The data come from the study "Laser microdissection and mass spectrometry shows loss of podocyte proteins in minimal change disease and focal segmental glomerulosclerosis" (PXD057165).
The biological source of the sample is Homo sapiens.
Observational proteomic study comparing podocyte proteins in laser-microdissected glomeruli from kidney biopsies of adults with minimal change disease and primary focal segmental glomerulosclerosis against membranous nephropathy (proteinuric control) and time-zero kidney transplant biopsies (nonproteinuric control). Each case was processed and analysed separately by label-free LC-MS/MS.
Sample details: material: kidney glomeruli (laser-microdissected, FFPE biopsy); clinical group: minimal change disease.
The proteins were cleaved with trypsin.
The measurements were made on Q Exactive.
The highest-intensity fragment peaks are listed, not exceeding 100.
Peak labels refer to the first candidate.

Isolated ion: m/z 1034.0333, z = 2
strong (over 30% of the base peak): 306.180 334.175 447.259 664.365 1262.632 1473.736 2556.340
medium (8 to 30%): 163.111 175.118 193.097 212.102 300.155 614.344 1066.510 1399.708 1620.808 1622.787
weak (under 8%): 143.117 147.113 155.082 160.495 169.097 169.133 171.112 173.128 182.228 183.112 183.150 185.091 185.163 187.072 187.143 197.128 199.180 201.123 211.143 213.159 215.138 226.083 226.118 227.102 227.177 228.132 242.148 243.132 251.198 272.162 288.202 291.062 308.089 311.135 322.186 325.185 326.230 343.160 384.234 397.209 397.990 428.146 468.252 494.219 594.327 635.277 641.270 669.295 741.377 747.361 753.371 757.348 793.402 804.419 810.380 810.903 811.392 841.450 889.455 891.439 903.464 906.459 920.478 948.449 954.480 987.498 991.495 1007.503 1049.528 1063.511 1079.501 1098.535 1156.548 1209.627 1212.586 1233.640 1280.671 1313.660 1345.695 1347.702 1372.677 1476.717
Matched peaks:
147.11	y1 +K
397.21	y3 +SY
664.37	y6 +PGI
793.40	y7 +E
1066.51	y9 +C(cam)L
1262.63	y11 +PV
1473.74	y13 +PN
1620.81	y14 +F
810.90	y14^2
334.18	b2 +(cam)-YL
447.26	b3 +I
594.33	b4 +F
889.46	y8-17
193.10	a1
306.18	a2
143.12	GI-28 internal
155.08	PG internal
169.13	PV-28 internal
171.11	GI internal
173.13	IS-28 internal
183.11	IS-18 internal
197.13	PV internal
199.18	LI-28 internal
201.12	IS internal
212.10	PN internal
215.14	LE-28 internal
227.10	EP internal
227.18	LI internal
243.13	LE internal
Top hit: (cam)-YLIFPNPVC(cam)LEPGISYK [0.75]
Measured neutral mass: 2066.052 Da